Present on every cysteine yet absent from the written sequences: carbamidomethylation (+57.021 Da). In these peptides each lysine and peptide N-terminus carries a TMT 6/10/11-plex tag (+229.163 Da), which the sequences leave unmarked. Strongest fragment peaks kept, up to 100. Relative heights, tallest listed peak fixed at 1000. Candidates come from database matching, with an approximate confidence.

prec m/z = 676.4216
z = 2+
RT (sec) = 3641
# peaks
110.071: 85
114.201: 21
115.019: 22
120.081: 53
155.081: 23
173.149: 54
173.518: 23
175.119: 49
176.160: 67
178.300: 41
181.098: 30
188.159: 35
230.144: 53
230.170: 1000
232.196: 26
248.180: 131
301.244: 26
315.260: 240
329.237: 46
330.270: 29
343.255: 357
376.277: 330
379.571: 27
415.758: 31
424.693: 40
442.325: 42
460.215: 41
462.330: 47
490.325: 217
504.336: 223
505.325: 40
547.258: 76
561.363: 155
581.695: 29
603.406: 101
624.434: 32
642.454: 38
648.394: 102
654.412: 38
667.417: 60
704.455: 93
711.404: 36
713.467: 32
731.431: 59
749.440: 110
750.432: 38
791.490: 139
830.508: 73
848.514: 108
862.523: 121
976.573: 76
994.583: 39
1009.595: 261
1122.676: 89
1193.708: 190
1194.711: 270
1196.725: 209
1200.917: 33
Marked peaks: 376.277 is y1 | 504.336 is y2 | 603.406 is y3 | 704.455 is y4 | 791.490 is y5 | 862.523 is y6 | 1009.595 is y7 | 343.255 is b1 | 490.325 is b2 | 561.363 is b3 | 648.394 is b4 | 749.440 is b5 | 848.514 is b6 | 976.573 is b7 | 731.431 is b5-H2O | 830.508 is b6-H2O | 315.260 is a1 | 462.330 is a2 | 667.417 is p-H2O^2 | 120.081 is imm. F | 230.170 is tag ion
Top hit: LFASTVQK [99%]
Mods: only the fixed ones; Formula: C57[13C]8H108N12[15N]2O16; Mass error: +0.7 ppm; Share of listed intensity explained: 65%

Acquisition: Species listed for the study: Homo sapiens and Mus musculus. The enzyme used for digestion was trypsin. MS2 fragmentation method: HCD.